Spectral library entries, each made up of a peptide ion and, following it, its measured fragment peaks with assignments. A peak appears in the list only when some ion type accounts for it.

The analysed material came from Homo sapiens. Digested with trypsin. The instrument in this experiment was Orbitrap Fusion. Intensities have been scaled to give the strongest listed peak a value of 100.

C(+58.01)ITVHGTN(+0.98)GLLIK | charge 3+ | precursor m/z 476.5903
	110.071:23 "imm H"
	129.102:40 "y1-H2O+"
	130.086:23 "y1-NH3+"
	134.027:18 "a1+"
	147.113:37 "y1+"
	247.112:100 "a2+"
	260.198:16 "y2+"
	338.184:27 "int. TVH"
	373.283:9 "y3+"
	468.274:14 "y9-H2O++"
	543.389:14 "y5+"
	577.337:19 "y11++"
	658.419:13 "y6+"
	816.489:32 "y8+"
	953.539:7 "y9+"
Estimated confidence: 99%

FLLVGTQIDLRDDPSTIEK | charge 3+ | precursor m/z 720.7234
	120.081:55 "imm F"
	129.103:11 "y1-H2O+"
	130.087:7 "y1-NH3+"
	147.114:14 "y1+"
	185.166:20 "int. LV-CO"
	199.182:5 "int. LL-CO"
	213.161:7 "int. LV"
	227.176:4 "int. LL"
	233.166:98 "a2+"
	258.147:14 "y2-H2O+"
	261.162:100 "b2+"
	276.158:16 "y2+"
	287.137:3 "int. GTQ"
	374.247:35 "b3+"
	389.243:7 "y3+"
	490.292:5 "y4+"
	500.253:6 "int. DLRD"
	528.272:3 "int. PSTIE"
	587.317:17 "y10++"
	656.362:4 "y6-H2O+"
	674.378:70 "y6+"
	756.888:3 "y13-NH3++"
	789.405:5 "y7+"
	815.925:14 "y14++"
	835.428:13 "y15-H2O++"
	844.436:97 "y15++"
	884.963:9 "y16-H2O++"
	893.970:58 "y16++"
	894.471:78 "y16++ iso1"
	950.514:58 "y17++"
	951.015:74 "y17++ iso1"
	1007.052:5 "y18++"
	1007.541:5 "b18++"
	1173.624:5 "y10+"
Estimated confidence: 99%